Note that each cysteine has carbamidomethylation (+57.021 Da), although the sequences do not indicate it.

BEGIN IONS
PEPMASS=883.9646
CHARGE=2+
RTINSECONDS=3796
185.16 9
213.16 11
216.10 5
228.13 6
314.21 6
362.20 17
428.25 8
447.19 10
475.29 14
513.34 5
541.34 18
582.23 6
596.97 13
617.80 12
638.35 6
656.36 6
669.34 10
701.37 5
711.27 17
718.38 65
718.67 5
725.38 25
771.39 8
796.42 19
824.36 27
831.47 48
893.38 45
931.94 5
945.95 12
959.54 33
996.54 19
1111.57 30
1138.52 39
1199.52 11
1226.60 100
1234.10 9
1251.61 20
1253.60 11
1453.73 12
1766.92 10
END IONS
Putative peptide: LVTNLDDLSASYLGSAK
Match confidence: 99%
Chemical formula: C77H127N19O28 | Theoretical neutral mass: 1765.9098 Da | Error: +2.7 ppm | Cleavages seen: 11 of 16 | Protein's organism: Cuniculiplasma divulgatum | Precursor neutral mass: 1765.915 Da
Peak annotations:
185.16	a2
213.16	b2
314.21	b3
362.20	y4
428.25	b4
475.29	y5
513.34	a5
541.34	b5
638.35	y6
656.36	b6
725.38	y7
771.39	b7
796.42	y8
996.54	y10
1111.57	y11
1226.60	y12
1453.73	y14
1766.92	p

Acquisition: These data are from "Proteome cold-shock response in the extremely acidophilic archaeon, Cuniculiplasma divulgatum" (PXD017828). Sample organism: Cuniculiplasma divulgatum. The sample: strain: S5 (JCM 30642T); material: cells; medium: modified DSMZ medium 88. The protease used was trypsin.